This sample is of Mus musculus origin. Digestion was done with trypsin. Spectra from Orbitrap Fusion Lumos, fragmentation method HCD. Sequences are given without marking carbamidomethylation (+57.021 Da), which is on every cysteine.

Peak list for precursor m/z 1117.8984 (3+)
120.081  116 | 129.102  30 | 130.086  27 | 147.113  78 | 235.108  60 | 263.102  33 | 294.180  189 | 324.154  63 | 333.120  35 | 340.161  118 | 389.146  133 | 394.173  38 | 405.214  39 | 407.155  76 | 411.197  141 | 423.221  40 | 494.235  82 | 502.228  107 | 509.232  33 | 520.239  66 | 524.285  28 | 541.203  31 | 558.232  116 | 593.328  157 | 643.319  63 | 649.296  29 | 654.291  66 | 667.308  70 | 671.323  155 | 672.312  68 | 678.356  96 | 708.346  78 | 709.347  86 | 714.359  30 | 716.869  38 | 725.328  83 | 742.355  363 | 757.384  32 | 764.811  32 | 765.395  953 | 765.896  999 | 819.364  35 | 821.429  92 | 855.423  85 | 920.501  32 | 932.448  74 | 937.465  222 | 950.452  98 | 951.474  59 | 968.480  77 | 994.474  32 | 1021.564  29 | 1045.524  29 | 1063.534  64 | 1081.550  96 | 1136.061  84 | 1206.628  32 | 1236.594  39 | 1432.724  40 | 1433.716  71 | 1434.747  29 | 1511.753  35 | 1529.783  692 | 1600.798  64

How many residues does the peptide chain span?
The peptide has 32 residues.

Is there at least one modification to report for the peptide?
Yes - oxidation on M16.

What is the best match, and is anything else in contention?
DFGSIFSTLLPGANAM[+15.9949]LAPPEGQTVLDGLEFK
Confidence: 98%

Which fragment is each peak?
y14²⁺+i: 765.896
y14²⁺: 765.395
y14: 1529.783
y2: 294.180
y5: 593.328
internal-PGANA: 411.197
b4-H2O: 389.146
internal-PGAN: 340.161
immonium F: 120.081
internal-PGANAM[+15.9949]: 558.232
b5-H2O: 502.228
b9-H2O: 950.452
b10: 1081.550
y7: 821.429
y22²⁺: 1136.061
y6: 708.346
y1: 147.113
b9: 968.480
b4: 407.155
b6: 667.308
b5: 520.239
b10-H2O: 1063.534
y15: 1600.798
internal-PPE: 324.154
a2: 235.108
y13: 1432.724
y3: 423.221
y3-H2O: 405.214
y13²⁺: 716.869
internal-NAM[+15.9949]: 333.120
y14-H2O: 1511.753
internal-PPEGQ: 509.232
b2: 263.102
y11: 1206.628
y8: 920.501
y1-H2O: 129.102
b6-H2O: 649.296
y9: 1021.564
y1-NH3: 130.086

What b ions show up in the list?
b2, b4, b5, b6, b9 and b10.

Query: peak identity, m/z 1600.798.
m/z 1600.798, ion y15, the last 15 residues (APPEGQTVLDGLEFK), charge 1+.

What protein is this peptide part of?
Structural maintenance of chromosomes protein 2 (Smc2, Q8CG48), residues 1040 to 1071.